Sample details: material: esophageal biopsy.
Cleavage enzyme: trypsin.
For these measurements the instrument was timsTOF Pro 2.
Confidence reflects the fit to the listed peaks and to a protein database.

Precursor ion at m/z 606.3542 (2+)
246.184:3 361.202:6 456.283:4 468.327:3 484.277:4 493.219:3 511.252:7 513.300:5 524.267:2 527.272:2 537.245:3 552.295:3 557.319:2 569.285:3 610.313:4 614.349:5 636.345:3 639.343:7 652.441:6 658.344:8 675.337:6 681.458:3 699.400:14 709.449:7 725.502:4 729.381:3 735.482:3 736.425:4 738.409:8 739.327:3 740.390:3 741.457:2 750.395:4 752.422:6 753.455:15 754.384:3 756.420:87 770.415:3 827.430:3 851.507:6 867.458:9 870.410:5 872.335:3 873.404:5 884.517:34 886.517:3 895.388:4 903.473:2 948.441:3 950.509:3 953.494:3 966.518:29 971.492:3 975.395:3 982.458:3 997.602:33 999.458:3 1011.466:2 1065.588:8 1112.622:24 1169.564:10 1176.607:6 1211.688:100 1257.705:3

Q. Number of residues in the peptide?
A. Its length is 11 residues.

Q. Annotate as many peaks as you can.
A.
- y2 +VK, 246.18
- y3 +D, 361.20
- y6 +PQI, 699.40
- y7 +G, 756.42
- y8 +K, 884.52
- y9 +L, 997.60
- y10 +D, 1112.62
- b4, 456.28
- b5 +G, 513.30
- b7 +PQ, 738.41
- b9 +ID, 966.52
- b10 +V, 1065.59
- precursor, 1211.69

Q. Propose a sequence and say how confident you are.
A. VDLKGPQIDVK
Estimated confidence: 99%
Other contenders: none